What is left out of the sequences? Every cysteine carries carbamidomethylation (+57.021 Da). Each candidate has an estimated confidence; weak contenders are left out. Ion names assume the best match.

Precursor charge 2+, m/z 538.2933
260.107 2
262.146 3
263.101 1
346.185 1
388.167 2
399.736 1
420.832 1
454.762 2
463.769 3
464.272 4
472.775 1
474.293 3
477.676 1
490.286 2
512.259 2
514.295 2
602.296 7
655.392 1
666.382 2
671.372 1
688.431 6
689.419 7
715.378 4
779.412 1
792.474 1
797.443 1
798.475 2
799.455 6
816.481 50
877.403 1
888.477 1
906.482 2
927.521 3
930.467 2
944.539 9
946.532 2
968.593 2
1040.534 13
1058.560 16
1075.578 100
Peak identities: 474.29 y(4) | 688.43 y(5) +K[+86.0368] | 816.48 y(6) +Q | 944.54 y(7) +Q | 472.78 y(7)++ | 260.11 b(2) +MQ | 388.17 b(3) +Q | 602.30 b(4) +K[+86.0368] | 715.38 b(5) +L | 798.48 y(6)-H2O | 799.46 y(6)-NH3 | 399.74 y(6)-H2O++ | 927.52 y(7)-NH3 | 463.77 y(7)-H2O++ | 1075.58 p
Match: MQQK[+86.0368]LVDK
Estimated probability: 0.90
Other candidates: none in contention
Elemental formula: C46H82N12O15S
Explained intensity: 73%
Observed mass: 1074.572 Da

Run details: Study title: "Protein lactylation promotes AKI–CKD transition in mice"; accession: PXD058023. Species of origin: Mus musculus. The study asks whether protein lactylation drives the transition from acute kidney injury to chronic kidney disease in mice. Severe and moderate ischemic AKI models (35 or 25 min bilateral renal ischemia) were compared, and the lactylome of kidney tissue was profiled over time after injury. Conditions of this sample: material: kidney. enzyme=trypsin. Which instrument? timsTOF Pro. Charge deconvolution was applied to those fragments whose charge was readable.